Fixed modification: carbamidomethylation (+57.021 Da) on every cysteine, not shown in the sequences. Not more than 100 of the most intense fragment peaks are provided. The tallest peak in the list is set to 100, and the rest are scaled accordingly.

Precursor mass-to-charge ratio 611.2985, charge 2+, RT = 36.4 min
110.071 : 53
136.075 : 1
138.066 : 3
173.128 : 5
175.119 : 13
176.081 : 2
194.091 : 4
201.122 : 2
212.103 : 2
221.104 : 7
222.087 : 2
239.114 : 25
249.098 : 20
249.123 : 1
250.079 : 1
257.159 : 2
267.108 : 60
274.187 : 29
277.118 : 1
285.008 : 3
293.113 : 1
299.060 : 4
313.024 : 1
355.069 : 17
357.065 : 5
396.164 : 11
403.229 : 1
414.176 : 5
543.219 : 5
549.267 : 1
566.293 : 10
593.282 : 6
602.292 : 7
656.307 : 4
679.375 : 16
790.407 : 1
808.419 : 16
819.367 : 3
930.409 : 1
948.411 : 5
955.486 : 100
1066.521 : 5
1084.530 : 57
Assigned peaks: 175.119 y1 | 274.187 y2 | 403.229 y3 | 566.293 y4 | 679.375 y5 | 808.419 y6 | 955.486 y7 | 1084.530 y8 | 267.108 b2 | 414.176 b3 | 543.219 b4 | 656.307 b5 | 819.367 b6 | 948.411 b7 | 257.159 y2-NH3 | 549.267 y4-NH3 | 790.407 y6-H2O | 1066.521 y8-H2O | 249.098 b2-H2O | 396.164 b3-H2O | 239.114 a2 | 602.292 p-H2O^2 | 249.123 int(EF-CO) | 277.118 int(EF) | 293.113 int(YE) | 110.071 H immonium | 136.075 Y immonium
Peptide: HEFELYEVR
Confidence: 99%
Other contenders: none found
Mods: none | Molecular formula: C56H80N14O17 | Precursor error: -0.1 ppm | Share of listed intensity explained: 88% | Organism: Homo sapiens | Observed mass: 1220.582 Da | Order not fixed by the main ion series: none

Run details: In terms of species, the sample is from Homo sapiens. Fragmentation type: HCD.